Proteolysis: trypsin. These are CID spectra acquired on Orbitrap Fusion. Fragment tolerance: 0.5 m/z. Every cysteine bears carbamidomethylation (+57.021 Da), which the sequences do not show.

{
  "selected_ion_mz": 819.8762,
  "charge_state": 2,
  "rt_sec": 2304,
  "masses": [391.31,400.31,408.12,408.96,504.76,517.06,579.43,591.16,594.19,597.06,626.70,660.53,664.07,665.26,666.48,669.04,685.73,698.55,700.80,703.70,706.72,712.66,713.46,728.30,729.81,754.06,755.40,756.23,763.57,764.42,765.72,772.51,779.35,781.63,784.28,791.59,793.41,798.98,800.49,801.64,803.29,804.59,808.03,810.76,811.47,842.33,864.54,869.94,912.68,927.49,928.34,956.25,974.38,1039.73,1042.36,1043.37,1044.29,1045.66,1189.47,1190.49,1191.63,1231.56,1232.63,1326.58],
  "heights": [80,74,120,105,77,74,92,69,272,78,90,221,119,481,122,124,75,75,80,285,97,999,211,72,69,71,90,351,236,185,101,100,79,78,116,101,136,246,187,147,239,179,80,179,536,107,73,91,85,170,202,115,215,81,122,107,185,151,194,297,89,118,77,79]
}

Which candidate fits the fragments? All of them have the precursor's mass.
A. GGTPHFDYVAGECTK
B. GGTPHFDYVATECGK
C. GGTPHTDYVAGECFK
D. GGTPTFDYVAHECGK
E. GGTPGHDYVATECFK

Answer A: GGTPHFDYVAGECTK.

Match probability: 0.99
Annotated peaks: y3+ (408.12), y5+ (594.19), b6+ (597.06), y11++ (664.07), y6+ (665.26), y12++ (712.66), y13-H2O++ (754.06), y14++ (791.59), p-H2O++ (810.76), y8+ (927.49), b9+ (974.38), y9+ (1042.36), b10+ (1045.66), y10+ (1189.47), b12+ (1231.56), b12+ isotope (1232.63), y11+ (1326.58)